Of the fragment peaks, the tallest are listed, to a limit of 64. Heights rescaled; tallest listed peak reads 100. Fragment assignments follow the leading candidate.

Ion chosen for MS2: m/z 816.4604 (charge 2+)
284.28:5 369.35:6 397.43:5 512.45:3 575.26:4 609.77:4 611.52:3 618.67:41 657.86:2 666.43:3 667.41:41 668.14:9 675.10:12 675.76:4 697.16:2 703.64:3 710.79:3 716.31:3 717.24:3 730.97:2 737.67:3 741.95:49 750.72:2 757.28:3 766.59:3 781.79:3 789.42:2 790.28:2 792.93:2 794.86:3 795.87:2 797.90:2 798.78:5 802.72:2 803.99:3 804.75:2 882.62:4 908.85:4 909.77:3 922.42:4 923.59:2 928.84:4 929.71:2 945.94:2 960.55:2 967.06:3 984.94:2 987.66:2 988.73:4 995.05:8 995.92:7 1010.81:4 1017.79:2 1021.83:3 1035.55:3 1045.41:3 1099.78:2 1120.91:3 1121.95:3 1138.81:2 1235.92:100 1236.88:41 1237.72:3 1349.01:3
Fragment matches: 284.28 -> b3, 369.35 -> a4, 397.43 -> b4, 512.45 -> y3, 611.52 -> y4, 618.67 -> y10++, 675.10 -> y11++, 750.72 -> b7, 882.62 -> y7, 1010.81 -> y8, 1021.83 -> b10, 1138.81 -> y9, 1235.92 -> y10, 1236.88 -> y10 M+1
Best candidate: IGIIPQQTAVVW(+31.99)FK
Confidence in the match: 85%
Chemical formula: C78H122N18O20
Theoretical neutral mass: 1630.9083 Da
Matched intensity: 49%
Bonds covered: 7 of 13
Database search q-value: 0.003
Protein match: Chlorophyll a-b binding protein, chloroplastic (Lhca3-1, D8T2F6)
Organism: Selaginella moellendorffii
Measured neutral mass: 1630.906 Da

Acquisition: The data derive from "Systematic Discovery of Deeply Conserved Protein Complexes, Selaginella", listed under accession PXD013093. The sample was sourced from Selaginella moellendorffii. Experimental condition: run type: fraction series; material: green tissue; extract: native protein extract, size exclusion chromatography; fraction: SEC fraction 20. Proteins were proteolysed with trypsin. Spectra from Orbitrap Fusion Lumos. Fragment tolerance: 0.5 m/z.